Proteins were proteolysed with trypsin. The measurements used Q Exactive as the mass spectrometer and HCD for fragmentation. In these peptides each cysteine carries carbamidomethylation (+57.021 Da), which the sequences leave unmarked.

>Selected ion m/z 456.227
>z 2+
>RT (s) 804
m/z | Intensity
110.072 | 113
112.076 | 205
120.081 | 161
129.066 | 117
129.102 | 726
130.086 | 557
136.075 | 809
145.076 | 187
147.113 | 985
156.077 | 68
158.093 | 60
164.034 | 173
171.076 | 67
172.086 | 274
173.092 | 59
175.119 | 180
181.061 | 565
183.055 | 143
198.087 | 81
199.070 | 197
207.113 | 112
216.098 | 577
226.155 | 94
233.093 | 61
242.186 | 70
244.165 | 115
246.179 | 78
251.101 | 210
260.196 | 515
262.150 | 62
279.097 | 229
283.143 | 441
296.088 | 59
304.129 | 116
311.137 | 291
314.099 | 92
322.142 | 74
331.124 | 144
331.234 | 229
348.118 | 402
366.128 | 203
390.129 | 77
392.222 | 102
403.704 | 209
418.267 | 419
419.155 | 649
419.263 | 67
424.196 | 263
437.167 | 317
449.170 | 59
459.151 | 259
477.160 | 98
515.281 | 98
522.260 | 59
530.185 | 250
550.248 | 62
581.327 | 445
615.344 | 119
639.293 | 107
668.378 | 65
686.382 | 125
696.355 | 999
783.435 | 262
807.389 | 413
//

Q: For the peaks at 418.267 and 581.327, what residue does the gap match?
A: The spacing comes out at 163.060. That corresponds to tyrosine (Y), residue mass 163.063.

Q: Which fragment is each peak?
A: y1 = 147.113, y2 = 260.196, y3 = 331.234, y4 = 418.267, y5 = 581.327, y6 = 696.355, b2 = 216.098, b3 = 331.124, y1-H2O = 129.102, y1-NH3 = 130.086, y2-H2O = 242.186, y7-NH3 = 807.389, y7-H2O 2+ = 403.704, b2-H2O = 198.087, b2-NH3 = 199.070, b3-NH3 = 314.099, b4-NH3 = 477.160, int(YS-H2O) = 233.093, int(YS) = 251.101, int(DY) = 279.097, int(DYS-H2O) = 348.118, int(DYS) = 366.128, int(DYSA) = 437.167, immonium Y = 136.075

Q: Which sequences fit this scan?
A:
1. SQDYSAIK - 99%

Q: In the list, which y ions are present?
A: y1, y2, y3, y4, y5 and y6.

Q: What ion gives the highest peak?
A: The annotation at m/z 696.355 is y6, which stands for the last 6 residues (DYSAIK), charge 1+.

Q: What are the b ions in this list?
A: b2 and b3.